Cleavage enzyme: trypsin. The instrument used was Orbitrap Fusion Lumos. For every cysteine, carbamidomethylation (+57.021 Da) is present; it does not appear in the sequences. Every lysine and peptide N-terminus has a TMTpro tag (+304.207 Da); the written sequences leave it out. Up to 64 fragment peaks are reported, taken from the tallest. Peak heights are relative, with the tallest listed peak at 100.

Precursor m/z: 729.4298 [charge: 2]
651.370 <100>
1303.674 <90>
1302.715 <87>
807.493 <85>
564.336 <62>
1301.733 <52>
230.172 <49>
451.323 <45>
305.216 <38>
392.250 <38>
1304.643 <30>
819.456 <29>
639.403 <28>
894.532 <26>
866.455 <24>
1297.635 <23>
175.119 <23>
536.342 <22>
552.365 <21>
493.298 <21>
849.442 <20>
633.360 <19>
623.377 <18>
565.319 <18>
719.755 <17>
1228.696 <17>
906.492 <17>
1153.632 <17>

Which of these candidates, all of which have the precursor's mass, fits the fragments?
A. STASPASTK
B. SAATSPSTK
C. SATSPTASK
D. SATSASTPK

Pick A, STASPASTK.

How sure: 99%
Peaks accounted for:
305.216	intact tag
392.250	b1
451.323	y1
493.298	b2
536.342	a3
552.365	y2
564.336	b3
623.377	a4
633.360	b4-H2O
639.403	y3
651.370	b4
807.493	y5
819.456	b6
894.532	y6
906.492	b7